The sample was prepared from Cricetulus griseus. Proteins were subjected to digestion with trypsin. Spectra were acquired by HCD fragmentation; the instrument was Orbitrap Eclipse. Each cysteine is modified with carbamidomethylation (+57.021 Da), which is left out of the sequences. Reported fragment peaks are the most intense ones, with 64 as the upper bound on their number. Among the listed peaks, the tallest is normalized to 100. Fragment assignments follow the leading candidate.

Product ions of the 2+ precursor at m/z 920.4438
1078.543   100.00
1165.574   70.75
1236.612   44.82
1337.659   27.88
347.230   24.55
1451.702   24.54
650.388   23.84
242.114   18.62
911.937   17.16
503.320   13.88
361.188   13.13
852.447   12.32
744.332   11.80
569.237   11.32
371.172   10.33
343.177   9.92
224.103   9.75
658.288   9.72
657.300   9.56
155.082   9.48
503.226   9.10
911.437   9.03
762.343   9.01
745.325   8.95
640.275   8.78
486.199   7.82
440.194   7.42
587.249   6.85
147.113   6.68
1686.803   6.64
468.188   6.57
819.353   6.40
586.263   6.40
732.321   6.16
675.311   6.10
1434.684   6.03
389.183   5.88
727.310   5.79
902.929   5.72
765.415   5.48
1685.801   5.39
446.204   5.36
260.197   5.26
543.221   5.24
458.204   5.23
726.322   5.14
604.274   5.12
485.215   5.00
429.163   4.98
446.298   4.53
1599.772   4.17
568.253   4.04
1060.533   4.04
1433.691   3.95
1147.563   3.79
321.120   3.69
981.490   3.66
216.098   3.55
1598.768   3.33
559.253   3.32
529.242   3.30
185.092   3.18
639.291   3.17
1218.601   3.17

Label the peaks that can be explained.
y1+ (147.113), b2+ (155.082), int. PS (185.092), int. NT (216.098), b3-H2O+ (224.103), b3+ (242.114), y2+ (260.197), y3+ (347.230), a4+ (361.188), b4-H2O+ (371.172), b4+ (389.183), int. PESD (429.163), int. PSFN (446.204), y4+ (446.298), b5-H2O+ (485.215), b5-NH3+ (486.199), b5+ (503.226), y5+ (503.320), b6-H2O+ (586.263), b6-NH3+ (587.249), b6+ (604.274), y6+ (650.388), b7-H2O+ (657.300), b7-NH3+ (658.288), b7+ (675.311), b8-H2O+ (744.332), b8+ (762.343), y7+ (765.415), y8+ (852.447), precursor-H2O++ (911.437), precursor-NH3++ (911.937), y9+ (981.490), y10-H2O+ (1060.533), y10+ (1078.543), y11-H2O+ (1147.563), y11+ (1165.574), y12-H2O+ (1218.601), y12+ (1236.612), y13+ (1337.659), y14-H2O+ (1433.691), y14-NH3+ (1434.684), y14+ (1451.702), y15+ (1598.768), y15+ isotope (1599.772), y16+ (1685.801), y16+ isotope (1686.803)

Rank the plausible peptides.
GPSFNTASPESDFGVSLK
Estimated confidence: 99%